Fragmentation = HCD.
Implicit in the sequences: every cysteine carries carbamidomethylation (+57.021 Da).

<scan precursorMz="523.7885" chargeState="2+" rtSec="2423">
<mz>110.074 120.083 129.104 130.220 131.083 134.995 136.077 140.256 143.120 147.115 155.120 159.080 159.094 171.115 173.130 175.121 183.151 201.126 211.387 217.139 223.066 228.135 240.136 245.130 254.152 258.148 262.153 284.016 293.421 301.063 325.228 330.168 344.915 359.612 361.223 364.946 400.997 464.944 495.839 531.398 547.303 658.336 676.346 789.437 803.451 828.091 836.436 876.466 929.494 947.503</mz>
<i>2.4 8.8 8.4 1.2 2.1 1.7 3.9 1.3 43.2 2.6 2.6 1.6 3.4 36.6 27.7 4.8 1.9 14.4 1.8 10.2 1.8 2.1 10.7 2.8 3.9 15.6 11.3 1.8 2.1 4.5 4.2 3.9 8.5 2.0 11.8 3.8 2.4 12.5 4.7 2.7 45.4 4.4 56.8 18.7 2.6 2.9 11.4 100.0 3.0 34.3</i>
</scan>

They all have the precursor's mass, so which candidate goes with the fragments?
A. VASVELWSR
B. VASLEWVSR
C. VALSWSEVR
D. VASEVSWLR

Answer: B (VASLEWVSR). Number of matched b and y ions: 7 for A, 10 for B, 5 for C and 6 for D.

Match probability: 99%
Annotated peaks: 143.12 a2, 159.09 Imm-W, 171.12 b2, 173.13 int SL-CO, 175.12 y1, 201.13 int SL, 240.14 b3-H2O, 245.13 y2-NH3, 258.15 b3, 262.15 y2, 330.17 y5-NH3^2, 361.22 y3, 547.30 y4, 658.34 y5-H2O, 676.35 y5, 789.44 y6, 876.47 y7, 929.49 y8-H2O, 947.50 y8